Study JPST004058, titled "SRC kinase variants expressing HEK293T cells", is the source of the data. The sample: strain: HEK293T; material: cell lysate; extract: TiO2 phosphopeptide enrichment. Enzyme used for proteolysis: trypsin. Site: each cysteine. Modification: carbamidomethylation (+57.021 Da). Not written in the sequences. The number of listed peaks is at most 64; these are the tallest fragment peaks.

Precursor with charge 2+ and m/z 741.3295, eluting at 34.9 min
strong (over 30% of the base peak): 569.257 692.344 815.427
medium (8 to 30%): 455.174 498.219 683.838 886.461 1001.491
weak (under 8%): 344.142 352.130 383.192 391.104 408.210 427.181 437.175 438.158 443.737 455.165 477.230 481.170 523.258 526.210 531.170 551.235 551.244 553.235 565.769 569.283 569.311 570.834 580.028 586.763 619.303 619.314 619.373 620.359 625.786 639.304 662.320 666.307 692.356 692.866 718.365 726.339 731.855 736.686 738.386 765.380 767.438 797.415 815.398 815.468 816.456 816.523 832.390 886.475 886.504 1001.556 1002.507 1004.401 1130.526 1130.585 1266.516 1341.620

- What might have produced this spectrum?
  AS[Phospho]LEDAPVDDLTR
Assignment confidence: 99%

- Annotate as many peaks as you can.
  y(7) (815.427); prec-H3PO4^2 (692.344); b(6)-H3PO4 (569.257); y(9) (1001.491); b(5)-H3PO4 (498.219); y(8) (886.461); b(4)-H3PO4 (383.192); b(4) (481.170); y(10)^2 (565.769); int. DDL (344.142); y(10) (1130.526); y(8)^2 (443.737); y(7)^2 (408.210); y(5) (619.303); y(6) (718.365); b(3) (352.130); b(8)-H3PO4 (765.380); int. PVDD (427.181); y(7)-H2O (797.415); b(7)-H3PO4 (666.307)

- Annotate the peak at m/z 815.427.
  m/z 815.427 is due to y(7), that is, the last 7 residues (PVDDLTR), charge 1+.

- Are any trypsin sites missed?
  None present.

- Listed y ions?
  y5, y6, y7, y8, y9 and y10.

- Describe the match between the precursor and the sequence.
  Expected m/z 741.3296; deviation -0.1 ppm.